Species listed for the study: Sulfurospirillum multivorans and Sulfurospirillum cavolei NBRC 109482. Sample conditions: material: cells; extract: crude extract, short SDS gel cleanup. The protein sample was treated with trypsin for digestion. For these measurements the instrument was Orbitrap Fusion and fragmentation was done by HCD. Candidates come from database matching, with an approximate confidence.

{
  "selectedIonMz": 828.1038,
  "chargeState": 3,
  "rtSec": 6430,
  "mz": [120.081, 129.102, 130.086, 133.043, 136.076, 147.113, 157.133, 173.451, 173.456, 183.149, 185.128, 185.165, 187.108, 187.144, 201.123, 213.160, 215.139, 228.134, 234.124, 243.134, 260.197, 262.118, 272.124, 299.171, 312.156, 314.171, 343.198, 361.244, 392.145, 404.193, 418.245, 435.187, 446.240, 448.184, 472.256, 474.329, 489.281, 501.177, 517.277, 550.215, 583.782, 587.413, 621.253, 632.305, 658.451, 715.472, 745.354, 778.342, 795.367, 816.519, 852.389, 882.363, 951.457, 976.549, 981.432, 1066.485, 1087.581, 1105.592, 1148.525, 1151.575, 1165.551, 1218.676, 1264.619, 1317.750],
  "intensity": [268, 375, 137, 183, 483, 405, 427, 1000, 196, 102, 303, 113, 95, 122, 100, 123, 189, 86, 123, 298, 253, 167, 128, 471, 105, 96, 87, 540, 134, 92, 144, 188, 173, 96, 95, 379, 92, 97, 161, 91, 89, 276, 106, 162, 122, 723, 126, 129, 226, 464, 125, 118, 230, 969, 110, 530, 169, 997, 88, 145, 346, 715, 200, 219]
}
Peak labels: 147.113 = y1 +K | 260.197 = y2 +L | 361.244 = y3 +T | 474.329 = y4 +L | 587.413 = y5 +L | 658.451 = y6 +A | 715.472 = y7 +G | 816.519 = y8 +T | 976.549 = y9 +C[Carbamidomethyl] | 1105.592 = y10 +E | 1218.676 = y11 +L | 1317.750 = y12 +V | 185.128 = b2 +AL | 299.171 = b3 +N | 446.240 = b4 +F | 517.277 = b5 +A | 632.305 = b6 +D | 795.367 = b7 +Y | 852.389 = b8 +G | 951.457 = b9 +V | 1066.485 = b10 +D | 1165.551 = b11 +V | 1264.619 = b12 +V | 129.102 = y1-H2O | 130.086 = y1-NH3 | 1087.581 = y10-H2O | 778.342 = b7-NH3 | 1148.525 = b11-NH3 | 157.133 = a2 | 418.245 = a4 | 489.281 = a5 | 185.165 = int(VL-CO) | 187.144 = int(LT-CO) | 213.160 = int(VL) | 215.139 = int(LT) | 228.134 = int(LN) | 234.124 = int(NF-CO) | 243.134 = int(LE) | 262.118 = int(NF) | 272.124 = int(GVD) | 314.171 = int(VDV) | 343.198 = int(TGAL) | 435.187 = int(DYGV) | 448.184 = int(NFAD) | 120.081 = imm. F | 133.043 = imm. C(cam) | 136.076 = imm. Y
Best candidate: ALNFADYGVDVVLEC[Carbamidomethyl]TGALLTLK
Conf.: 0.99
Modified residues: carbamidomethylation on C15 | Formula: C112H180N26O35S | Precursor mass error: +2.8 ppm | Share of listed intensity explained: 83% | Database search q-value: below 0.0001 | Source protein: Glyceraldehyde-3-phosphate dehydrogenase (gapA, A0AA86AL51) | Protein positions: 83-105 | Taxon: Sulfurospirillum multivorans | Order not shown by the fragments: A1-L2